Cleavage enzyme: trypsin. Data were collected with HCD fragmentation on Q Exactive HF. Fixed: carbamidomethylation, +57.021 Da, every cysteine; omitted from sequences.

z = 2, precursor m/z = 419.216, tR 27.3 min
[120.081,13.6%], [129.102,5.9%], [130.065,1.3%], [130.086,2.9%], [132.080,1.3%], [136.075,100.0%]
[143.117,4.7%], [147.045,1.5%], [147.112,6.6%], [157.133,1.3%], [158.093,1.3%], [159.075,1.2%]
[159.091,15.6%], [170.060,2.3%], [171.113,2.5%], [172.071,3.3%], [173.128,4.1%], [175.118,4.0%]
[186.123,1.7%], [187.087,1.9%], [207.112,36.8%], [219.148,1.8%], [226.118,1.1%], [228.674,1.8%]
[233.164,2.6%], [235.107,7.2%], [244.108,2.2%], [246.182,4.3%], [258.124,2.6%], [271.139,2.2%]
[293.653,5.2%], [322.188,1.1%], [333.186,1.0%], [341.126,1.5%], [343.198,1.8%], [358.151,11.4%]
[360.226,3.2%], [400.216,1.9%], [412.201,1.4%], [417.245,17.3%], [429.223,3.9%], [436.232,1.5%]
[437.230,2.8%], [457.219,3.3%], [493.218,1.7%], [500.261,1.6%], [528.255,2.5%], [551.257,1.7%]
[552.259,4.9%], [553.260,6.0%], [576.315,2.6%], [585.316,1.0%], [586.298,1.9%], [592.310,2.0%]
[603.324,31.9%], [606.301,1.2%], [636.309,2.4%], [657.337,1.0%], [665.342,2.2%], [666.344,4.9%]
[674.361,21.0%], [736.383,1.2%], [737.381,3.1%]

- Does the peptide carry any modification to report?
  No, none.

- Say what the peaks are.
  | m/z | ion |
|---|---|
| 147.112 | y1 |
| 246.182 | y2 |
| 360.226 | y3 |
| 417.245 | y4 |
| 603.324 | y5 |
| 674.361 | y6 |
| 235.107 | b2 |
| 129.102 | y1-H2O |
| 130.086 | y1-NH3 |
| 343.198 | y3-NH3 |
| 400.216 | y4-NH3 |
| 586.298 | y5-NH3 |
| 293.653 | y5-NH3++ |
| 657.337 | y6-NH3 |
| 207.112 | a2 |
| 172.071 | internal-GN |
| 244.108 | internal-WG |
| 258.124 | internal-AW |
| 271.139 | internal-GNV |
| 358.151 | internal-WGN |
| 457.219 | internal-WGNV |
| 136.075 | imm Y |
| 159.091 | imm W |

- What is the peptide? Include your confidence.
  1. YAWGNVK [99%]

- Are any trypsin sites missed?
  No missed cleavages.